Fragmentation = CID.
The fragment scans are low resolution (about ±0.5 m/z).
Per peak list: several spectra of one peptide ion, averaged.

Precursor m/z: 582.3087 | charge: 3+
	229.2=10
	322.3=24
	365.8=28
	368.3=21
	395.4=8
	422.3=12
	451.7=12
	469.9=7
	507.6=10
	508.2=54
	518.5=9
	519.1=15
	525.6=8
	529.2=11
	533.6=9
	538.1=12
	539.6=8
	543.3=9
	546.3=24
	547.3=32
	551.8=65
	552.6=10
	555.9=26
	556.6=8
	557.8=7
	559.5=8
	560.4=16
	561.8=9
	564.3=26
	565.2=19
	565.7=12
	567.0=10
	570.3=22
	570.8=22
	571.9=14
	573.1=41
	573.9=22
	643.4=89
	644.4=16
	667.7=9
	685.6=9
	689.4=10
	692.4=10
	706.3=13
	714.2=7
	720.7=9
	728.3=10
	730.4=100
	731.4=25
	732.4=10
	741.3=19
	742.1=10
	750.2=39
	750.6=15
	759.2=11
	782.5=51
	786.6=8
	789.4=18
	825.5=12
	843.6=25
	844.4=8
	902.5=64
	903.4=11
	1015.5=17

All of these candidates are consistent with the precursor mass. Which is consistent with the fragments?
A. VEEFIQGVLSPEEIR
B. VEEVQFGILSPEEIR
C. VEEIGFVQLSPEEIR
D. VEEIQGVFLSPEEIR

B. Match counts for b and y ions: 12 for A, 14 for B, 11 for C and 12 for D.

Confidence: 99%
Labelled peaks: b_2 (229.2), y_5^2 (322.3), y_6^2 (365.8), b_7^2 (395.4), y_7^2 (422.3), b_8^2 (451.7), y_8-18^2 (469.9), y_9^2 (507.6), b_9^2 (508.2), y_4 (546.3), b_10^2 (551.8), y_5 (643.4), y_5 M+1 (644.4), y_6 (730.4), y_6 M+1 (731.4), y_13^2 (759.2), b_7 (789.4), y_7 (843.6), y_7 M+1 (844.4), b_8 (902.5), b_8 M+1 (903.4), b_9 (1015.5)